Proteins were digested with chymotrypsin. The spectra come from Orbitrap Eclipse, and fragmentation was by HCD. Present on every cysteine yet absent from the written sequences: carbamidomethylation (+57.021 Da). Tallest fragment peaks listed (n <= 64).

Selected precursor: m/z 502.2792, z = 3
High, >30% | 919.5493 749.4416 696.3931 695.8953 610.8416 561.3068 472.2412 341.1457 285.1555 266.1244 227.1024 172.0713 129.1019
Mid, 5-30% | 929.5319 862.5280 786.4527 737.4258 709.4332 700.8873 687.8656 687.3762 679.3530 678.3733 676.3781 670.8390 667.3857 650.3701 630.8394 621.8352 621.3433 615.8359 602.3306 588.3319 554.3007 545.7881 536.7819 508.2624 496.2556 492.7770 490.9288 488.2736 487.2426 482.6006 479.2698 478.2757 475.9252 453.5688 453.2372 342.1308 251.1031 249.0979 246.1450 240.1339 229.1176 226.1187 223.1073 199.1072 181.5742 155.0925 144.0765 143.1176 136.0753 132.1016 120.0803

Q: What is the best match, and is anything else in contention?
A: NGIVHRDLKPENL
Certainty: 0.99
Runners-up: none close

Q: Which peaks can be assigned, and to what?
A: 132.1016 -> y1, 144.0765 -> a2, 172.0713 -> b2, 229.1176 -> y2-NH3, 246.1450 -> y2, 285.1555 -> b3, 341.1457 -> internal PEN, 472.2412 -> y4, 492.7770 -> y8++, 508.2624 -> internal VHRD, 561.3068 -> y9++, 602.3306 -> y10-NH3++, 610.8416 -> y10++, 621.3433 -> b11-H2O++, 621.8352 -> b11-NH3++, 667.3857 -> y11++, 695.8953 -> y12++, 696.3931 -> y6-NH3